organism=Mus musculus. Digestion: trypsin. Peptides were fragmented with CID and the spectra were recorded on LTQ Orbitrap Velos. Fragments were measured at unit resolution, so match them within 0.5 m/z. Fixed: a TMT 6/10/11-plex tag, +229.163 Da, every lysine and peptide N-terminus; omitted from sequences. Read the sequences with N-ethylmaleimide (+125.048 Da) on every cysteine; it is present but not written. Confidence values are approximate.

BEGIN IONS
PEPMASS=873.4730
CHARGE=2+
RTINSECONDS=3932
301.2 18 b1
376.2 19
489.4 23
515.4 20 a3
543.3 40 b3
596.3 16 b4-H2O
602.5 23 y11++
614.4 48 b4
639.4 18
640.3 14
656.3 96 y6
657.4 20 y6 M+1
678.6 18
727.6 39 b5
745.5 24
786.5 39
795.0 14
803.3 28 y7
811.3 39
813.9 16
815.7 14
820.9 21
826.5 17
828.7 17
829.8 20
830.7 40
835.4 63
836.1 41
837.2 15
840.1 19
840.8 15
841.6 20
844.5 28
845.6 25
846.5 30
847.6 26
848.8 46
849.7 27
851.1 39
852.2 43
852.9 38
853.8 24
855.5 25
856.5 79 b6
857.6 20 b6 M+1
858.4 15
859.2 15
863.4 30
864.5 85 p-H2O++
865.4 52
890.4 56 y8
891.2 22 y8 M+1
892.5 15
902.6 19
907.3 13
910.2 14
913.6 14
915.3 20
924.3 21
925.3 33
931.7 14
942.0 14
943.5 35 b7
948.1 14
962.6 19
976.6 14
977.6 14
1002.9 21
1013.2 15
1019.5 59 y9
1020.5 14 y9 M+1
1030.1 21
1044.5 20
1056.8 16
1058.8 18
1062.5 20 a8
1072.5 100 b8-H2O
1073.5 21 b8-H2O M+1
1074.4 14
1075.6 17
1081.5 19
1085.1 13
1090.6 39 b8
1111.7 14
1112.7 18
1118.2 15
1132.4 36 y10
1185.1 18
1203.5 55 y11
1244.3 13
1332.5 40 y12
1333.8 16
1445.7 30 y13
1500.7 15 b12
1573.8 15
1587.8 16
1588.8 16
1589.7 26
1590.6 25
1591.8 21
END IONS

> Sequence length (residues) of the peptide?
Residues: 14.

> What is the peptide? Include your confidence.
ALEALESFPPSEAR
Posterior probability: 99%

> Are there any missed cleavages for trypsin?
None were missed.

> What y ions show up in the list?
y6, y7, y8, y9, y10, y11, y12 and y13.